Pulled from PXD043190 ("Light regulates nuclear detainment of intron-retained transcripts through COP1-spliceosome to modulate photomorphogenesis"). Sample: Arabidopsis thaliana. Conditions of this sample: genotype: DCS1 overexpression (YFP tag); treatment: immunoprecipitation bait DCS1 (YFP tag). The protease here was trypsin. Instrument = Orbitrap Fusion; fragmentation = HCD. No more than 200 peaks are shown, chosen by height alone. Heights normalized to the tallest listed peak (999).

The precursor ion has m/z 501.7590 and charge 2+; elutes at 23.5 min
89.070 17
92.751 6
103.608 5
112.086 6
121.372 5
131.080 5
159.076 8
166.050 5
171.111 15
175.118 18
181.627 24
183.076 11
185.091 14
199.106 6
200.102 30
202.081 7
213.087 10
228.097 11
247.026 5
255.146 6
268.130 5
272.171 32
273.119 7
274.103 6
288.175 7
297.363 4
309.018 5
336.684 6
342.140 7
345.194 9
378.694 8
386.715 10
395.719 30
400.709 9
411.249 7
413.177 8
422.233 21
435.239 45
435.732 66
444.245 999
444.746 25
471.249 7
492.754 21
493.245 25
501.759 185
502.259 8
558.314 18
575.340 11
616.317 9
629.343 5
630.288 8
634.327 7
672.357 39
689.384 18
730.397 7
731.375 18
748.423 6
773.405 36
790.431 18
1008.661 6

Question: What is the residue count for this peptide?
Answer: It has 8 residues.

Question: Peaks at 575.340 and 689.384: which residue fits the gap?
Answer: Gap: 114.044 | Match: asparagine (N) | Residue mass: 114.043

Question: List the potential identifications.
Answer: DPTNFRPR - 99%

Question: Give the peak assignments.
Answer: 112.086 -> imm(R-NH3) | 171.111 -> int PT-CO | 175.118 -> y1 | 185.091 -> a2 | 199.106 -> int PT | 213.087 -> b2 | 255.146 -> y2-NH3 | 272.171 -> y2 | 288.175 -> y4++ | 336.684 -> y5-NH3++ | 345.194 -> y5++ | 386.715 -> y6-H2O++ | 395.719 -> y6++ | 411.249 -> y3-NH3 | 435.239 -> y7-H2O++ | 435.732 -> y7-NH3++ | 444.245 -> y7++ | 444.746 -> y7++ M+1 | 492.754 -> precursor-H2O++ | 493.245 -> precursor-NH3++ | 501.759 -> precursor++ | 502.259 -> precursor++ M+1 | 558.314 -> y4-NH3 | 575.340 -> y4 | 616.317 -> int PTNFR | 672.357 -> y5-NH3 | 689.384 -> y5 | 773.405 -> y6-NH3 | 790.431 -> y6

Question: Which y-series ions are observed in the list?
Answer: y1, y2, y4, y5, y6 and y7.

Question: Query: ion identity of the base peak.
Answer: The m/z 444.245 peak is y7++, meaning the last 7 residues (PTNFRPR), charge 2+.

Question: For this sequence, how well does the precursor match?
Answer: From the calculated m/z, 501.7594, an error of -0.8 ppm follows.